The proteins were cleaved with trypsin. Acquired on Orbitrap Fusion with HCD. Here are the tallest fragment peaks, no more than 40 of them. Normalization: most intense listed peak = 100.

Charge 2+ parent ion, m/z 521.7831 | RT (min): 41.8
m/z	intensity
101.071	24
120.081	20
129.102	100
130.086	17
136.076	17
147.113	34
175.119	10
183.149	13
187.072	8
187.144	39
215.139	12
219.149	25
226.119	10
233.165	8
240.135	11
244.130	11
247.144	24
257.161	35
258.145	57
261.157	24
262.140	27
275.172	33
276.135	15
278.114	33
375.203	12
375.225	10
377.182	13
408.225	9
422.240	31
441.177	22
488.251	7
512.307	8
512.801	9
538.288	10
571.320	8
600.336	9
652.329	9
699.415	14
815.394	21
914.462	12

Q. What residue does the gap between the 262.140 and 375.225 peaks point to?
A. The difference is 113.085, which corresponds to leucine or isoleucine (L/I), residue mass 113.084.

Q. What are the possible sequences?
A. KVYNYIDK
Confidence in the match: very high

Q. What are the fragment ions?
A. y1-H2O at 129.102, y1-NH3 at 130.086, Imm-Y at 136.076, y1 at 147.113, y2-H2O at 244.130, y2 at 262.140, y3 at 375.225, int(VYN) at 377.182, int(YNY) at 441.177, b4-NH3 at 488.251, y4 at 538.288, y5 at 652.329, y6 at 815.394, y7 at 914.462

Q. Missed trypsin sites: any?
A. The sequence shows 1: after K1.

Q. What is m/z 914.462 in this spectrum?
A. m/z 914.462, ion y7, the last 7 residues (VYNYIDK), charge 1+.